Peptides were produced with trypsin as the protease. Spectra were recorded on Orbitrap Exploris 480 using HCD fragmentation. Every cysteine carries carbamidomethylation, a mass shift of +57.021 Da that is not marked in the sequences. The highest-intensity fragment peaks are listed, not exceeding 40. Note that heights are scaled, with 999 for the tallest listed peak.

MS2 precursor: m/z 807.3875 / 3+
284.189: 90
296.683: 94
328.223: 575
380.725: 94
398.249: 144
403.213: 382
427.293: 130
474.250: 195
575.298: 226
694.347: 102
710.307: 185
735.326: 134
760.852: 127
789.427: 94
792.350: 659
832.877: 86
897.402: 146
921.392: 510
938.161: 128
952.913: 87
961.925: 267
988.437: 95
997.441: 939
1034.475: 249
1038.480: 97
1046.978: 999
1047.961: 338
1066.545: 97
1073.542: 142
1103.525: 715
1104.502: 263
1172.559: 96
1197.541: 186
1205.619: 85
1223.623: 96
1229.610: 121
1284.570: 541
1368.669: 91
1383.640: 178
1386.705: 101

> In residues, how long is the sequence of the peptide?
22 residues in total.

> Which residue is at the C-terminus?
Arginine, written R.

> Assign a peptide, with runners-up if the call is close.
TLIVAEEGSHVSYLEGCTAPMR [secure, 99%]

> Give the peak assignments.
b3 at 328.223, y3 at 403.213, b4 at 427.293, y4 at 474.250, y5 at 575.298, y6 at 735.326, y13++ at 760.852, y7 at 792.350, y15++ at 832.877, y16++ at 897.402, y8 at 921.392, y17-H2O++ at 952.913, y17++ at 961.925, y18-H2O++ at 988.437, y18++ at 997.441, y9 at 1034.475, y19++ at 1046.978, y20++ at 1103.525, y10 at 1197.541, b12-H2O at 1205.619, b12 at 1223.623, y11 at 1284.570, b13-H2O at 1368.669, y12 at 1383.640, b13 at 1386.705